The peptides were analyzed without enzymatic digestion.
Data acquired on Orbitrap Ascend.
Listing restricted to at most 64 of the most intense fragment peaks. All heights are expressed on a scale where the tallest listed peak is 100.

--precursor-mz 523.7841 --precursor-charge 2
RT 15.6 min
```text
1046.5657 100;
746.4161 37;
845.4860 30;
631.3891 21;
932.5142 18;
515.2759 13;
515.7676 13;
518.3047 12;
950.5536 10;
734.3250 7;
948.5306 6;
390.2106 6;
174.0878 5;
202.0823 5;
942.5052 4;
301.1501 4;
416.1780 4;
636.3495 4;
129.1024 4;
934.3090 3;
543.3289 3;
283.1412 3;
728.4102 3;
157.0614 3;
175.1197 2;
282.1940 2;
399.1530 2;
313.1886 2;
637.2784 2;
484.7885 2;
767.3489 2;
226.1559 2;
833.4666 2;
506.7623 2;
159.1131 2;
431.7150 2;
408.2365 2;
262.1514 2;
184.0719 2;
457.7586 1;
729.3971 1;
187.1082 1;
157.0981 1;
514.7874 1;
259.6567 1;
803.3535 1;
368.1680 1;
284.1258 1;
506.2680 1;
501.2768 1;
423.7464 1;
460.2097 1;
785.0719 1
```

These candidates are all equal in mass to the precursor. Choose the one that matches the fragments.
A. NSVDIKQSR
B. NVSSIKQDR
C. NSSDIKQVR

NSVDIKQSR, listed as A. The counts of b and y ions that match are 12 for A, 4 for B and 4 for C.

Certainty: very high, 99%
Matched peaks:
y1 175.12
y2 262.15
y3 390.21
y4 518.30
y4++ 259.66
y5 631.39
y6 746.42
y7 845.49
y8 932.51
b2 202.08
b3 301.15
b4 416.18
y4-NH3 501.28
y6-H2O 728.41
y8-H2O++ 457.76
b2-H2O 184.07
b3-H2O 283.14
b3-NH3 284.13
b4-NH3 399.15
a2 174.09
p-NH3++ 515.28
p 1046.57
internal SV-CO 159.11
internal SV 187.11